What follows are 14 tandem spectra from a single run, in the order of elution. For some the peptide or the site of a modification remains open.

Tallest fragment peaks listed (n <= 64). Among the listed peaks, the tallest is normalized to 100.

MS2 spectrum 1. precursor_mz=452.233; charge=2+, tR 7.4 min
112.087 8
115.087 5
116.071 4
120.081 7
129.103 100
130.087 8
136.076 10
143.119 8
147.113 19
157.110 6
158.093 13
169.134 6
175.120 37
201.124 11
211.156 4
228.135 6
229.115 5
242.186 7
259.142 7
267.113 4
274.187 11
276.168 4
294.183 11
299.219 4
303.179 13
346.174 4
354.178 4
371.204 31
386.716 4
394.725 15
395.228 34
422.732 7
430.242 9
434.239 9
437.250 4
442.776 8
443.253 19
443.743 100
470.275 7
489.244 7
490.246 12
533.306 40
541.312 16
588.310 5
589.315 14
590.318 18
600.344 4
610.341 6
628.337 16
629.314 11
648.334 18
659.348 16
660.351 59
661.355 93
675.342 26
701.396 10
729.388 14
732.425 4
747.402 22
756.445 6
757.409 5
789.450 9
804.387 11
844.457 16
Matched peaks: 112.09: R-17 immonium; 157.11: y1-18; 158.09: y1-17; 175.12: y1; 201.12: a2; 229.12: b2; 274.19: y2; 588.31: y5; 675.34: y6
Interpretation: DISNAEVR 0.45 / none of these 0.55
Probable co-eluting peptide: RVDVASTR, 2+, precursor 452.26. Ions: 276.17: y2; 371.20: b3; 434.24: y4; 470.28: b4; 533.31: y5; 541.31: b5; 628.34: b6; 648.33: y6; 729.39: b7; 747.40: y7

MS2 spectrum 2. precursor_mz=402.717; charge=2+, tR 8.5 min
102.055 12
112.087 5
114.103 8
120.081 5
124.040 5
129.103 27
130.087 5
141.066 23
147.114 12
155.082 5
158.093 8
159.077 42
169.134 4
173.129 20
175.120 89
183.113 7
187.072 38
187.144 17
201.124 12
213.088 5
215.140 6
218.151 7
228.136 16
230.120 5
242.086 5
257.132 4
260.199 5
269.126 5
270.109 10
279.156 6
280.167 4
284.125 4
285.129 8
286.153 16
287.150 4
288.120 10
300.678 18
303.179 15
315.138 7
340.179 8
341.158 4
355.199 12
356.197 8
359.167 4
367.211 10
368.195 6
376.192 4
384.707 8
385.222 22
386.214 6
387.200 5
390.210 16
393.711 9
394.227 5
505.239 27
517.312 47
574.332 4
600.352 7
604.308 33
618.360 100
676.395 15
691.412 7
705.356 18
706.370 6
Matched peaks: 112.09: R-17 immonium; 158.09: y1-17; 173.13: a2; 175.12: y1; 183.11: b2-18; 201.12: b2; 390.21: y4; 393.71: precursor-18^2+; 505.24: y5; 604.31: y6; 705.36: y7
Interpretation: VTVDASGR 0.85 / none of these 0.15
Modifications: none; Bond coverage: 5 of 7; Source protein: TonB protein, putative (DVU_3101, Q726K6)

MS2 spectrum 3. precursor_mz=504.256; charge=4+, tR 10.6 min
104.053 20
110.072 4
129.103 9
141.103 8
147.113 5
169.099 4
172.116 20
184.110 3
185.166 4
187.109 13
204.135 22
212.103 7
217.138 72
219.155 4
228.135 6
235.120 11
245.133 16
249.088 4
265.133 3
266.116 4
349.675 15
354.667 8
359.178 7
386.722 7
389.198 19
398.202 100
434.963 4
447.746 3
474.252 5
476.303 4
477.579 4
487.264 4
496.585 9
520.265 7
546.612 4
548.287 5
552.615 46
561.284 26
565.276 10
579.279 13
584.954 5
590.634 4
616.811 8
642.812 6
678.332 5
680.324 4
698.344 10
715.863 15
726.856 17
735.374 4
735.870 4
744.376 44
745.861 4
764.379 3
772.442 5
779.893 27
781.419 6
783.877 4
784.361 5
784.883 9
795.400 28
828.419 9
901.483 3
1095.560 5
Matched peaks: 104.05: M immonium; 110.07: H immonium; 129.10: y1-18; 141.10: PA-28 internal; 147.11: y1; 169.10: PA internal; 184.11: NP-28 internal; 187.11: y2-17; 204.14: y2; 212.10: NP internal; 217.14: a2; 228.14: IN internal; 245.13: b2; 359.18: b3; 386.72: y7^2+; 477.58: y13^3+; 496.59: y14^3+; 520.27: y15^3+; 548.29: y10^2+; 552.62: y16^3+; 590.63: y17^3+; 616.81: y11^2+; 678.33: b13^2+; 715.86: y13^2+; 735.37: y14-18^2+; 735.87: y14-17^2+; 744.38: y14^2+; 764.38: b8-18; 772.44: y7; 779.89: y15^2+; 828.42: y16^2+; 901.48: y8; 1095.56: y10
Interpretation: MINPAGPTHGHEIRPSDGK 0.99
Modifications: none; Bond coverage: 12 of 18; Source protein: H(2)/formate:CoB-CoM heterodisulfide,ferredoxin reductase subunit A (hdrA, Q6LWL2)
Probable co-eluting peptide: DVPHSMAPR, 2+, precursor 505.25. Ions: 474.25: y4; 561.28: y5; 698.34: y6; 795.40: y7

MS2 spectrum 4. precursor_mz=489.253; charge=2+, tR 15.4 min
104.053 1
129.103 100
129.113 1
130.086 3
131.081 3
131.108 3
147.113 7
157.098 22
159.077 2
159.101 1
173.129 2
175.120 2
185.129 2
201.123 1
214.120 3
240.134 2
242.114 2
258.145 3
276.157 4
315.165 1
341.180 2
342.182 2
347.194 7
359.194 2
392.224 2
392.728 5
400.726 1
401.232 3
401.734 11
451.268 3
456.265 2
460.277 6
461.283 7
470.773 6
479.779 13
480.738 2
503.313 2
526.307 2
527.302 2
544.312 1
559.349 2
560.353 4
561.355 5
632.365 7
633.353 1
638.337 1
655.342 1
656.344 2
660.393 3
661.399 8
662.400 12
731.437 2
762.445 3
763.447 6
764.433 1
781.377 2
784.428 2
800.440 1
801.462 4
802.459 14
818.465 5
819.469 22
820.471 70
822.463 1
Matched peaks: 129.10: y1-18; 130.09: y1-17; 147.11: y1; 480.74: precursor-17^2+; 503.31: y4; 632.37: y5
Interpretation: (-17.03)-QYAEEKVK 0.55 / none of these 0.45
Probable co-eluting peptide: GVGTTVLAEK, 2+, precursor 487.78. Ions: 157.10: b2; 214.12: b3; 276.16: y2; 315.17: b4; 347.19: y3; 460.28: y4; 559.35: y5; 660.39: y6; 818.47: y8

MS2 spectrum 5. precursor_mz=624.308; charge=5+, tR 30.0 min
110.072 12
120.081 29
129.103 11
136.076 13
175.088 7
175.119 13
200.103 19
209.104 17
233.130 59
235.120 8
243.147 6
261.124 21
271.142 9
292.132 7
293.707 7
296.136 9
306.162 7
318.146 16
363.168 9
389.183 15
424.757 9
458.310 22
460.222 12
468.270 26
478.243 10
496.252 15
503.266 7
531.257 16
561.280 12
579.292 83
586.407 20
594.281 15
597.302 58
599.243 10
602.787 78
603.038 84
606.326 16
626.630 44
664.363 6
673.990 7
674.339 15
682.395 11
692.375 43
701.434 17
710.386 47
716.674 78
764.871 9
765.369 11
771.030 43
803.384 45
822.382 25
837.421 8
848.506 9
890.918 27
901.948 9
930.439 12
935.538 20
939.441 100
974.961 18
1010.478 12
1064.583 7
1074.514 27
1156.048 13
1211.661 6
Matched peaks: 110.07: H immonium; 120.08: F immonium; 136.08: Y immonium; 175.12: y1; 200.10: GAA internal; 209.10: b2; 233.13: PY-28 internal; 235.12: PH internal; 261.12: PY internal; 271.14: GAAA internal; 292.13: YGA internal; 293.71: y5^2+; 296.14: b3; 318.15: PYG internal; 363.17: YGAA internal; 389.18: PYGA internal; 424.76: y7^2+; 458.31: y4; 460.22: PYGAA internal; 468.27: y8^2+; 478.24: b5-18; 496.25: b5; 531.26: PYGAAA internal; 579.29: b6-18; 586.41: y5; 594.28: y15^3+; 597.30: b6; 606.33: y10^2+; 626.63: y16^3+; 673.99: y18^3+; 682.40: a7; 692.38: b7-18; 701.43: y6; 710.39: b7; 716.67: y20^3+; 764.87: y13^2+; 765.37: y13^2+ isotope; 771.03: y21^3+; 803.38: y22^3+; 822.38: y14^2+; 848.51: y7; 890.92: y15^2+; 930.44: y16-18^2+; 935.54: y8; 939.44: y16^2+; 974.96: y17^2+; 1010.48: y18^2+; 1064.58: y9; 1074.51: y20^2+; 1156.05: y21^2+; 1211.66: y10
Interpretation: AHSSLTLPYGAAAPHDSDDFESFDKGIIR 0.99
Modifications: none; Bond coverage: 21 of 28; Source protein: HD domain protein (DVU_2903, Q727F2)

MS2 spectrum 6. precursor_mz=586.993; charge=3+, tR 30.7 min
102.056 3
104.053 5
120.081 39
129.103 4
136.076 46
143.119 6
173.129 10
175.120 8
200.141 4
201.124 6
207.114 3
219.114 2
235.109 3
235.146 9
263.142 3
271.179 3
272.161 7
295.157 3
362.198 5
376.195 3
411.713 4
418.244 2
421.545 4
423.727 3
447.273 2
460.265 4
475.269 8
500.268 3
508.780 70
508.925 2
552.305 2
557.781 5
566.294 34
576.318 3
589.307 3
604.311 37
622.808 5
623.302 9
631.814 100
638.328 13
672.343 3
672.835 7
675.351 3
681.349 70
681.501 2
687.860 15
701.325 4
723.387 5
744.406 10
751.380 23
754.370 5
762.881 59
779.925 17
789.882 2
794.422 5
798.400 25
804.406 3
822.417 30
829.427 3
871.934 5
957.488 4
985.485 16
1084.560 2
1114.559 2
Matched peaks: 120.08: F immonium; 173.13: a2; 175.12: y1; 201.12: b2; 272.16: b3; 418.24: y4; 552.31: y10^2+; 638.33: y12^2+; 687.86: y13^2+; 744.41: y14^2+; 779.93: y15^2+
Interpretation: SLALVGDRGPDFISVGR 0.90
Modifications: none; Bond coverage: 7 of 16; Source protein: nicotinate-nucleotide diphosphorylase (carboxylating) (nadC, Q72B31)

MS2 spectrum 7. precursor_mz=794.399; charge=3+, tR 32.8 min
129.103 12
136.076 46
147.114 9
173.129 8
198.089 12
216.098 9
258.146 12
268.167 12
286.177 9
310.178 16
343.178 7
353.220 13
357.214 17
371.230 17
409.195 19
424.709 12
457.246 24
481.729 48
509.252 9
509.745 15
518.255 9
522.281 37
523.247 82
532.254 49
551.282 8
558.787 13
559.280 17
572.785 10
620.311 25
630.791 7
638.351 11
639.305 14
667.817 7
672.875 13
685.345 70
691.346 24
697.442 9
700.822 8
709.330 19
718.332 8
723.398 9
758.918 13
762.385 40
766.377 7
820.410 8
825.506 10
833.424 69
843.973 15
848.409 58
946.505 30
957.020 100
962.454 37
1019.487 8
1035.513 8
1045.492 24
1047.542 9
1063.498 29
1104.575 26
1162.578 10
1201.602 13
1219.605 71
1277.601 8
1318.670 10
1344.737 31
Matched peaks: 129.10: y1-18; 136.08: Y immonium; 147.11: y1; 198.09: NT-18 internal; 216.10: NT internal; 310.18: y2; 343.18: b5^2+; 409.20: b3; 424.71: b6^2+; 457.25: y3; 481.73: b7^2+; 522.28: b4; 523.25: b8-18^2+; 532.25: b8^2+; 572.79: b9-18^2+; 620.31: y4; 630.79: b10-17^2+; 639.31: b10^2+; 667.82: b11^2+; 685.35: b5; 691.35: y5; 709.33: b12-18^2+; 718.33: b12^2+; 762.39: y6; 820.41: a6; 833.42: y7; 848.41: b6; 946.51: y8; 962.45: b7; 1045.49: b8-18; 1063.50: b8; 1104.58: y10; 1162.58: b9; 1201.60: y11-18; 1219.61: y11; 1277.60: b10; 1318.67: y12
Interpretation: RHDIYYNTVDGTLAAAYFYK 0.99
Modifications: none; Bond coverage: 17 of 19; Source protein: Adenylate kinase (adk, Q72AR0)
Probable co-eluting peptide: VSVALPEGLATPDAHVQGAPLLAR, 3+, precursor 794.78. Ions: 286.18: b3; 357.21: b4; 697.44: y7; 1344.74: y13

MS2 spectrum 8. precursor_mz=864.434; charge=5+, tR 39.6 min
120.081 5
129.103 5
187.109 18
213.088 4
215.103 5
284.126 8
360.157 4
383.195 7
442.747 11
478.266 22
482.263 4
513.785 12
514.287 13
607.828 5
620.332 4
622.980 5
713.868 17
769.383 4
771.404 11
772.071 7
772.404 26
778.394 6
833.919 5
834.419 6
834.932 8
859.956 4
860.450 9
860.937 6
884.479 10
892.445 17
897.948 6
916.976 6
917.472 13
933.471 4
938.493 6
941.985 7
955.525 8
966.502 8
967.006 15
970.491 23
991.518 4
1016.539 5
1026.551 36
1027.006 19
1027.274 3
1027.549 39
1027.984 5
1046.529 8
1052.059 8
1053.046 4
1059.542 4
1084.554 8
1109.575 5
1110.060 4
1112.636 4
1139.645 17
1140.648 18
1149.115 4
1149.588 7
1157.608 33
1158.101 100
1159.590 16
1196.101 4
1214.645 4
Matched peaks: 120.08: F immonium; 187.11: a2; 215.10: b2; 360.16: PFD internal; 607.83: y10^2+; 713.87: y12^2+; 769.38: y13-18^2+; 778.39: y13^2+; 834.93: y14^2+; 860.45: y15-64^2+; 892.45: y15^2+; 933.47: y16-17^2+; 938.49: y17-64^2+; 941.99: y16^2+; 970.49: y17^2+; 1084.55: y19^2+; 1214.65: y10
Interpretation: DVPFDGVFVAIGHVPNSEQAADLGVDLEPDGSIKVDRHM(+15.99)R 0.90
Modifications: oxidation on M39; Bond coverage: 9 of 39; Source protein: AhpF family protein/thioredoxin reductase (DVU_0283, Q72FD1)

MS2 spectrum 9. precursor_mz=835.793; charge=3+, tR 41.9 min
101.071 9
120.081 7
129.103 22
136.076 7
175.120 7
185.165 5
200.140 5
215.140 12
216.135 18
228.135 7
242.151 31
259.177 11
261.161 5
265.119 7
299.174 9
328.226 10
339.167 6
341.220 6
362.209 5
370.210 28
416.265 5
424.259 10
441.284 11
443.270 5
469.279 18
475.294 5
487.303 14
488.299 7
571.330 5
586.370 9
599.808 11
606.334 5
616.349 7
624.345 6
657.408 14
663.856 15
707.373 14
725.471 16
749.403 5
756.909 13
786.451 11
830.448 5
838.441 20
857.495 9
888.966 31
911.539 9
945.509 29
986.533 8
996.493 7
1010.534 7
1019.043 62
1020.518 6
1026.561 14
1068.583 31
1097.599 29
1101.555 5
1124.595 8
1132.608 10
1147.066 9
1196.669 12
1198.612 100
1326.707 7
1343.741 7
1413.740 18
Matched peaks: 101.07: a2; 120.08: F immonium; 136.08: Y immonium; 175.12: y1; 200.14: QV-28 internal; 216.14: SK internal; 228.14: QV internal; 242.15: b3; 261.16: FL internal; 265.12: TY internal; 299.17: GLQ internal; 341.22: LQV internal; 362.21: FLT internal; 370.21: b4; 416.27: y4; 441.28: a5; 469.28: b5; 487.30: y5; 586.37: y6; 599.81: y12^2+; 616.35: b6; 657.41: y7; 663.86: y13^2+; 707.37: y14^2+; 756.91: y15^2+; 786.45: y8; 838.44: y16^2+; 857.50: y9; 888.97: y17^2+; 945.51: y18^2+; 986.53: y10; 1010.53: y19-17^2+; 1019.04: y19^2+; 1068.58: y20^2+; 1101.56: y11; 1132.61: y21^2+; 1198.61: y12; 1326.71: y13; 1413.74: y14
Interpretation: AGLQVFLTYVSKPDEAEAVAAGIR 0.99
Modifications: none; Bond coverage: 19 of 23; Source protein: 3-oxoacyl-[acyl-carrier-protein] reductase (fabG, Q72CS7)
Probable co-eluting peptide: TLLFVADGEPVAALVR, 2+, precursor 835.98. Ions: 215.14: b2; 328.23: b3; 475.29: b4; 725.47: y7; 911.54: y9; 1026.56: y10; 1097.60: y11; 1196.67: y12; 1343.74: y13

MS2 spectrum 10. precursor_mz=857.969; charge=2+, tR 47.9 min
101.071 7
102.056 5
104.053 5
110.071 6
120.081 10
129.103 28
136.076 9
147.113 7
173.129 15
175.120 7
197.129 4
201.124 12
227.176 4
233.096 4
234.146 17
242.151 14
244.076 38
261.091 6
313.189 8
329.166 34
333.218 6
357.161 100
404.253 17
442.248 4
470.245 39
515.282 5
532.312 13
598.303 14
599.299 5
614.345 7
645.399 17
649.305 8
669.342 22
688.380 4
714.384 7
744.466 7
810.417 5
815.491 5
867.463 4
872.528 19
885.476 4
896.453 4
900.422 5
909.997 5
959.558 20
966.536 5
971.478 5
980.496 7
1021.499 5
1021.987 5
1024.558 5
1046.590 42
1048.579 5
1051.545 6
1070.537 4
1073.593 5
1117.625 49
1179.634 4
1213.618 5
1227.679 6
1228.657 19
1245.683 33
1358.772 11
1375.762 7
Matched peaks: 101.07: Q immonium; 102.06: a1; 110.07: H immonium; 120.08: F immonium; 129.10: y1-18; 147.11: y1; 404.25: y3; 645.40: y6; 744.47: y7; 815.49: y8; 900.42: b7; 971.48: b8; 1070.54: b9
Interpretation: EETHFKQAVAGIKEK 0.45 / none of these 0.55

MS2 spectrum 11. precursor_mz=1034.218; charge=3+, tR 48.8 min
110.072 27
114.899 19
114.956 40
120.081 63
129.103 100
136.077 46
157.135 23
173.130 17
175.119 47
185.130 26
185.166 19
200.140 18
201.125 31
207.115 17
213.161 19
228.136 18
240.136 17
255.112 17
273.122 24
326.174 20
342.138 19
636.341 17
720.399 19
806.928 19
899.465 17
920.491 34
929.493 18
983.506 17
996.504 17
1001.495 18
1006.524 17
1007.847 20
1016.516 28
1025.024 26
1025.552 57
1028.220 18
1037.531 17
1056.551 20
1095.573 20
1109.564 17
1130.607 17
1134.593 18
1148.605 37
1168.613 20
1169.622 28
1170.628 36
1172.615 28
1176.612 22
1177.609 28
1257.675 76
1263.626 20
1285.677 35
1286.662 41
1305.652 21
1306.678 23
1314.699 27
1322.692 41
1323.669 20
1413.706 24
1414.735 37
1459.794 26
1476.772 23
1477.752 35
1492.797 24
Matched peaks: no ion series assigned
Interpretation: no reliable match

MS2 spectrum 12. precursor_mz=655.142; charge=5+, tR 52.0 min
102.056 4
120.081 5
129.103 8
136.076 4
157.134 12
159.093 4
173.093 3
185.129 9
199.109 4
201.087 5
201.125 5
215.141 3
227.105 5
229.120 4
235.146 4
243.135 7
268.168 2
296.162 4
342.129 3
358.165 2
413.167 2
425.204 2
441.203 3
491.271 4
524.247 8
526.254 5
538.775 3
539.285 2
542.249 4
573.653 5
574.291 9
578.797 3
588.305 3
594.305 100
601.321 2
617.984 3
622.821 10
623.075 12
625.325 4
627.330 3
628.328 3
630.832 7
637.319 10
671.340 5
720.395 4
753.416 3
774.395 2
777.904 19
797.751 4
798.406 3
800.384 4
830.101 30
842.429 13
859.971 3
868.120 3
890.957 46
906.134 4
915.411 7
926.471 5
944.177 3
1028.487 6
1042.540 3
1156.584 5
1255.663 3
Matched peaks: 102.06: a1; 120.08: F immonium; 129.10: y1-18; 159.09: W immonium; 173.09: a2; 201.09: b2; 296.16: b3-18; 425.20: b4-18; 538.78: y10^2+; 574.29: y11^2+; 630.83: y12^2+; 671.34: b6; 797.75: y22^3+; 830.10: y23^3+; 906.13: y25^3+; 1042.54: b29^3+
Interpretation: EALELDIPAELRAAFEGWLAGKDDAEASRK 0.90
Modifications: none; Bond coverage: 9 of 29; Source protein: Pyruvate:ferredoxin oxidoreductase (poR, Q726T1)
Probable co-eluting peptide: LAPEDALVKLDEFFMAR, 3+, precursor 655.68. Ions: 185.13: b2; 526.25: b5; 800.38: y6; 915.41: y7; 1255.66: y10

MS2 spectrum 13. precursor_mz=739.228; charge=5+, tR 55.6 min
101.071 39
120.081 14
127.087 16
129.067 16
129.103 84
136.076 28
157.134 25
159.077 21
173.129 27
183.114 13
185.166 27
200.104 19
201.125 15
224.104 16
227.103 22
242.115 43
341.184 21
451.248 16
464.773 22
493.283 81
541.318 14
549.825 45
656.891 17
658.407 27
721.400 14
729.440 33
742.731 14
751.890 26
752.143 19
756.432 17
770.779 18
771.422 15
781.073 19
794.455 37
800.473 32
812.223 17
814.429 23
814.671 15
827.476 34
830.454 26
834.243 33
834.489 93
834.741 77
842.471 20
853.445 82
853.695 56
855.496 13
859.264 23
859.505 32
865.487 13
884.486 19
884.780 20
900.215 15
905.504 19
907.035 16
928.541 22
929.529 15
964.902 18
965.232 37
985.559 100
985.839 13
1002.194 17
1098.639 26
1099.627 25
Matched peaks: 101.07: Q immonium; 159.08: b2; 200.10: GAA internal; 242.12: b3-18; 341.18: b4-18; 464.77: y10^2+; 493.28: y11^2+; 541.32: y12-17^2+; 549.83: y12^2+; 656.89: y14^2+; 658.41: y6; 721.40: y15^2+; 729.44: y7; 770.78: y23^3+; 794.46: y24^3+; 800.47: y8; 827.48: y25^3+; 842.47: y17^2+; 865.49: b25^3+; 928.54: y10; 964.90: y29^3+; 965.23: y29^3+ isotope; 985.56: y11; 1098.64: y12
Interpretation: ASTVAEIKPTTLVAAQSLVKELETLIGGAAANGAIKR 0.90
Modifications: none; Bond coverage: 14 of 36; Source protein: H(2)-forming methylenetetrahydromethanopterin dehydrogenase related protein (hmdII, Q6LWJ3)

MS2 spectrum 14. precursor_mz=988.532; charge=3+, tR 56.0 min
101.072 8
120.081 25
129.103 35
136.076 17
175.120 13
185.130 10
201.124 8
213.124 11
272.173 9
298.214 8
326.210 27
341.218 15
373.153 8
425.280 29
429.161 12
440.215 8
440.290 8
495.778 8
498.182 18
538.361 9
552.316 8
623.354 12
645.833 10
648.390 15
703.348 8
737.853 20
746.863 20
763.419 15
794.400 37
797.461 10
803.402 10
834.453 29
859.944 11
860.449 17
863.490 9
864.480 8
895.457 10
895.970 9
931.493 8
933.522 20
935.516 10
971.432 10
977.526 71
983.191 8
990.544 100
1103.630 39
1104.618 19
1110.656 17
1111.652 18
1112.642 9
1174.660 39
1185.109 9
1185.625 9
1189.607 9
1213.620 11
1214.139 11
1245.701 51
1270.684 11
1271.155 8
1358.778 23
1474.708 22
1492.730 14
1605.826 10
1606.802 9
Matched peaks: 175.12: y1; 185.13: a2; 201.12: SI internal; 213.12: b2; 298.21: a3; 326.21: b3; 341.22: AIGV internal; 425.28: b4; 429.16: PDTD internal; 495.78: y9^2+; 538.36: b5; 552.32: y10^2+; 623.35: y12^2+; 645.83: b12^2+; 648.39: y5; 703.35: b13^2+; 737.85: b14-18^2+; 746.86: b14^2+; 763.42: y6; 794.40: b15-18^2+; 803.40: b15^2+; 834.45: y7; 859.94: b16^2+; 860.45: b16^2+ isotope; 863.49: b8; 895.46: b17^2+; 933.52: y8; 977.53: b9; 990.54: y9; 1103.63: y10; 1174.66: y11; 1185.11: y22^2+; 1189.61: b11; 1213.62: y23^2+; 1245.70: y12; 1358.78: y13; 1474.71: b14-18; 1492.73: b14
Interpretation: (+42.01)-AVLVLGHMNPDTDSIIAAIGVADLMTKR 0.99
Modifications: acetylation on the N-terminus; Bond coverage: 21 of 27; Source protein: inorganic diphosphatase (ppaC, Q72BJ9)

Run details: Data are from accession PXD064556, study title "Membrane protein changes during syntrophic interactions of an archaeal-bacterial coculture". The study covers Nitratidesulfovibrio vulgaris str. Hildenborough and Methanococcus maripaludis S2. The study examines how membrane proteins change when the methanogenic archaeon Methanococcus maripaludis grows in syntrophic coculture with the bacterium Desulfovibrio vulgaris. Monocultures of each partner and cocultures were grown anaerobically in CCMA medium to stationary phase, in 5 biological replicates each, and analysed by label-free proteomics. Sample details: material: whole cells; medium: CCMA medium, anaerobic, 37 °C; time: stationary phase. Proteins were subjected to digestion with trypsin. The mass spectrometer used was Orbitrap Exploris 480, with HCD as the fragmentation method.